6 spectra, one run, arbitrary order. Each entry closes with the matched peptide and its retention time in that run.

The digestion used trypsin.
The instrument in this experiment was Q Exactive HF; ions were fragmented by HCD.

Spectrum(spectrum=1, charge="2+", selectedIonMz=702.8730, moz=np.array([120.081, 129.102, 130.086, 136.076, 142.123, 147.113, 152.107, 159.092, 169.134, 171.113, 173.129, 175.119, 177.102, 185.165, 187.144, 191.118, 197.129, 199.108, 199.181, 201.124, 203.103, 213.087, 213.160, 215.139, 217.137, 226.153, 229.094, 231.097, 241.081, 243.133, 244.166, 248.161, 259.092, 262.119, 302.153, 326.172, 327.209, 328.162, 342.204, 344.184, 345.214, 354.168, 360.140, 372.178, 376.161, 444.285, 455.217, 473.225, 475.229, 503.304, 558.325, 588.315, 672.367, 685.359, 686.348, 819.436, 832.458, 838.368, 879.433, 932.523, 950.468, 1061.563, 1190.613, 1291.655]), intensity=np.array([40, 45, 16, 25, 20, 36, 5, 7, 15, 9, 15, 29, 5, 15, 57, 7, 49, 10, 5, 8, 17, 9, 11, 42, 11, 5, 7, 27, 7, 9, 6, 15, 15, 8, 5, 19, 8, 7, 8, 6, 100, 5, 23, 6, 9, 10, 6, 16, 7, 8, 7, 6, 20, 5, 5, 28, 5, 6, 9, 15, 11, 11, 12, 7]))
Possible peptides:
1. ITEELFNNVPTK, very strong
Annotation: 147.113 y1, 248.161 y2, 345.214 y3, 444.285 y4, 558.325 y5, 672.367 y6, 819.436 y7, 932.523 y8, 1061.563 y9, 1190.613 y10, 1291.655 y11, 215.139 b2, 344.184 b3, 473.225 b4, 129.102 y1-18, 130.086 y1-17, 197.129 b2-18, 326.172 b3-18, 455.217 b4-18, 187.144 a2, 171.113 internal PT-28, 199.108 internal PT, 203.103 internal TE-28, 213.087 internal TE-18, 229.094 internal NN, 231.097 internal TE, 241.081 internal EE-18, 243.133 internal EL, 259.092 internal EE, 262.119 internal FN, 328.162 internal NNV, 354.168 internal EEL-18, 360.140 internal TEE, 372.178 internal EEL, 376.161 internal FNN, 475.229 internal FNNV, 120.081 imm(F)
Retention time: 28.8 min

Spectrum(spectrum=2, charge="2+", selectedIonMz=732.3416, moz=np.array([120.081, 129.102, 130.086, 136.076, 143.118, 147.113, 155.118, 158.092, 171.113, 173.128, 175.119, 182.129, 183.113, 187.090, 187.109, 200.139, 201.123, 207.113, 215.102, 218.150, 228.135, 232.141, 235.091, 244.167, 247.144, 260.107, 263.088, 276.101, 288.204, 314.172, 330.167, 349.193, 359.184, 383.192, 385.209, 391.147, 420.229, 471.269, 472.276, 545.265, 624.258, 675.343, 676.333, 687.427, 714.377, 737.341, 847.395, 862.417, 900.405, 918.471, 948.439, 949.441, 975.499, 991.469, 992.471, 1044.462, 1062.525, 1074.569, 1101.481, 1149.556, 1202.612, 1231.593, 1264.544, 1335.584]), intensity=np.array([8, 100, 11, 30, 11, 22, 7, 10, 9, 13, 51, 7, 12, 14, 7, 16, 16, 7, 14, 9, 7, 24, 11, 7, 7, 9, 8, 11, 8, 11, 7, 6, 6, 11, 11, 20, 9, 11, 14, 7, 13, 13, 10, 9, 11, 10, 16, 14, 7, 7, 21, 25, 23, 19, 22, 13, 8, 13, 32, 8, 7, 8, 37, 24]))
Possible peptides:
1. KAYGGSYLAMC[Carbamidomethyl]SR, very strong
Annotation: 175.119 y1, 624.258 y5, 737.341 y6, 900.405 y7, 1044.462 y9, 1101.481 y10, 1264.544 y11, 1335.584 y12, 200.139 b2, 420.229 b4, 158.092 y1-17, 182.129 b2-18, 183.113 b2-17, 136.076 imm(Y)
Retention time: 20.8 min

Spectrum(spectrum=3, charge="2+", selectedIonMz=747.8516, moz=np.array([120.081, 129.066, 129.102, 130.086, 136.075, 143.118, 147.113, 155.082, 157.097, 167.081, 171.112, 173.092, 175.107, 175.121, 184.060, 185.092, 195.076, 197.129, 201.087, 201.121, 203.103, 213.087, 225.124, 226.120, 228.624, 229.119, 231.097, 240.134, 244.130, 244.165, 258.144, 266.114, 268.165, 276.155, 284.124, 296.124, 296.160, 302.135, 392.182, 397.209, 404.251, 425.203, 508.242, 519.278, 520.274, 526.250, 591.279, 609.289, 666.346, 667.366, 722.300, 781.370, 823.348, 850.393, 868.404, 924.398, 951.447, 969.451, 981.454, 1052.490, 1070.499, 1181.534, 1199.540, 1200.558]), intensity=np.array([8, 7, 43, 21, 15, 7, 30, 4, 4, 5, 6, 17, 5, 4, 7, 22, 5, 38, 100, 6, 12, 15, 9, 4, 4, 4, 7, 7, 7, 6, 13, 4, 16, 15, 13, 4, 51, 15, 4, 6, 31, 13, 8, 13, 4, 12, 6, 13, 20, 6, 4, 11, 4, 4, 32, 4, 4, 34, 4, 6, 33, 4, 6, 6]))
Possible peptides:
1. [Gln->pyro-Glu]-QIAETTSDFDKEK, very strong
Annotation: 147.113 y1, 276.155 y2, 404.251 y3, 519.278 y4, 666.346 y5, 781.370 y6, 868.404 y7, 969.451 y8, 1070.499 y9, 1199.540 y10, 225.124 b2, 296.160 b3, 425.203 b4, 526.250 b5, 129.102 y1-18, 130.086 y1-17, 258.144 y2-18, 850.393 y7-18, 951.447 y8-18, 1052.490 y9-18, 1181.534 y10-18, 508.242 b5-18, 609.289 b6-18, 197.129 a2, 268.165 a3, 397.209 a4, 173.092 internal AE-28, 175.107 internal TT-28, 185.092 internal TT-18, 201.087 internal AE, 203.103 internal TT, 213.087 internal ET-18, 231.097 internal ET, 244.130 internal DK, 284.124 internal AET-18, 302.135 internal AET, 120.081 imm(F)
Retention time: 23.4 min

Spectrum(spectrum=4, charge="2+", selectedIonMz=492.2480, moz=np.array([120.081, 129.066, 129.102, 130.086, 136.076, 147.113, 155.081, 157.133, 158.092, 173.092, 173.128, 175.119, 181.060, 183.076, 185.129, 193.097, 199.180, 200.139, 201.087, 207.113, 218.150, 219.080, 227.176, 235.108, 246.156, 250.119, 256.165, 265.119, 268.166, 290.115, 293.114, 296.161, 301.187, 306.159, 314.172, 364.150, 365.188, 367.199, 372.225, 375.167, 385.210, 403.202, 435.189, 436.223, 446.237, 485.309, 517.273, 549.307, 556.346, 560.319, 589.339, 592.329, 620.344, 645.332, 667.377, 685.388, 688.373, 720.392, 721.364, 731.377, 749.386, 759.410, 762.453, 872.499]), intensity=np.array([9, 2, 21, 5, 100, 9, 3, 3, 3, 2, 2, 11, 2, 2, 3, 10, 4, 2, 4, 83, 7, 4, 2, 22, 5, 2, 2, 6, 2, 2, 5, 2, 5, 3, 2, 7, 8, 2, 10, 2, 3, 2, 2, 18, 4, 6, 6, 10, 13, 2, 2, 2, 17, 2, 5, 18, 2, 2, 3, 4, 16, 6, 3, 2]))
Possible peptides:
1. AYEAIAM[Oxidation]AK, very strong
Annotation: 147.113 y1, 218.150 y2, 365.188 y3, 436.223 y4, 549.307 y5, 620.344 y6, 749.386 y7, 235.108 b2, 364.150 b3, 435.189 b4, 129.102 y1-18, 130.086 y1-17, 200.139 y2-18, 301.187 y3-64, 372.225 y4-64, 485.309 y5-64, 556.346 y6-64, 685.388 y7-64, 731.377 y7-18, 207.113 a2, 157.133 internal AI-28, 173.092 internal EA-28, 183.076 internal EA-18, 185.129 internal AI, 201.087 internal EA, 219.080 internal AM[Oxidation], 256.165 internal AIA, 265.119 internal YE-28, 290.115 internal AM[Oxidation]A, 293.114 internal YE, 296.161 internal EAI-18, 314.172 internal EAI, 385.210 internal EAIA, 403.202 internal AIAM[Oxidation], 136.076 imm(Y)
Retention time: 16.0 min

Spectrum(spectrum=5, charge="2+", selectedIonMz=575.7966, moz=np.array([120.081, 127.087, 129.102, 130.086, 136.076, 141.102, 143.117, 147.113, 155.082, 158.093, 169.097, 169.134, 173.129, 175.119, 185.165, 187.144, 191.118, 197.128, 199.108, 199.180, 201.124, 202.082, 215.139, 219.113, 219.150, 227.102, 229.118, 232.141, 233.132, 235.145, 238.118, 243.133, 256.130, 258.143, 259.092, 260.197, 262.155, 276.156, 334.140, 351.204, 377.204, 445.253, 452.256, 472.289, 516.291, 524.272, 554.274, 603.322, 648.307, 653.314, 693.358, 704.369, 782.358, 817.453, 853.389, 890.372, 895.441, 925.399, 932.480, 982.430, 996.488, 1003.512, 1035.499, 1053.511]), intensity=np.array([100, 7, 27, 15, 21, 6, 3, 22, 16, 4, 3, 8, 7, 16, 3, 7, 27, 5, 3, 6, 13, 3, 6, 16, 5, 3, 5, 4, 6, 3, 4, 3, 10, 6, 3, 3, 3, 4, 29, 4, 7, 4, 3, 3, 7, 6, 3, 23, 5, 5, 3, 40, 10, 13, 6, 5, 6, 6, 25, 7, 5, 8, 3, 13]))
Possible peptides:
1. FADLTSANVGR, very strong
Annotation: 175.119 y1, 232.141 y2, 445.253 y4, 516.291 y5, 603.322 y6, 704.369 y7, 817.453 y8, 932.480 y9, 1003.512 y10, 219.113 b2, 334.140 b3, 158.093 y1-17, 191.118 a2, 187.144 internal LT-28, 197.128 internal LT-18, 201.124 internal DL-28, 215.139 internal LT, 229.118 internal DL, 120.081 imm(F)
Retention time: 23.1 min

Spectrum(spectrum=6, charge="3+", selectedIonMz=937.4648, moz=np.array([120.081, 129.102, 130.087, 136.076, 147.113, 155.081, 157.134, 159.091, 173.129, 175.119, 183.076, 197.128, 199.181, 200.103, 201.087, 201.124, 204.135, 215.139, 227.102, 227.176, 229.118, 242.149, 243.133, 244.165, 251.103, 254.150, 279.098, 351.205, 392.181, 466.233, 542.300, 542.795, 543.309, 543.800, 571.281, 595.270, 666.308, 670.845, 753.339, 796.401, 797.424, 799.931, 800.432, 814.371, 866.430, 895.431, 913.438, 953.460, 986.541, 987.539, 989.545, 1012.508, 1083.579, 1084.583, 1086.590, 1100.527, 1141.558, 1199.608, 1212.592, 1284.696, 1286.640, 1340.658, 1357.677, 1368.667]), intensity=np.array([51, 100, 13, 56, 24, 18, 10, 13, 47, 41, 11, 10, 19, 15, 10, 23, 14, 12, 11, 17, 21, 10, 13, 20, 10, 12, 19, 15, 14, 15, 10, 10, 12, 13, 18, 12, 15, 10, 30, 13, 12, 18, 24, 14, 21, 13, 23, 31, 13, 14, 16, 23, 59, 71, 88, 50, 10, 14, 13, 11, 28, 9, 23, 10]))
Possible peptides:
1. EANKQNEVVEAQLASVFSLSAEDFGK, very strong
Annotation: 147.113 y1, 204.135 y2, 351.205 y3, 466.233 y4, 595.270 y5, 666.308 y6, 753.339 y7, 866.430 y8, 953.460 y9, 1100.527 y10, 1199.608 y11, 1286.640 y12, 1357.677 y13, 201.087 b2, 571.281 b5, 814.371 b7, 913.438 b8, 1012.508 b9, 1141.558 b10, 1212.592 b11, 1340.658 b12, 129.102 y1-18, 130.087 y1-17, 183.076 b2-18, 895.431 b8-18, 120.081 imm(F)
Retention time: 44.9 min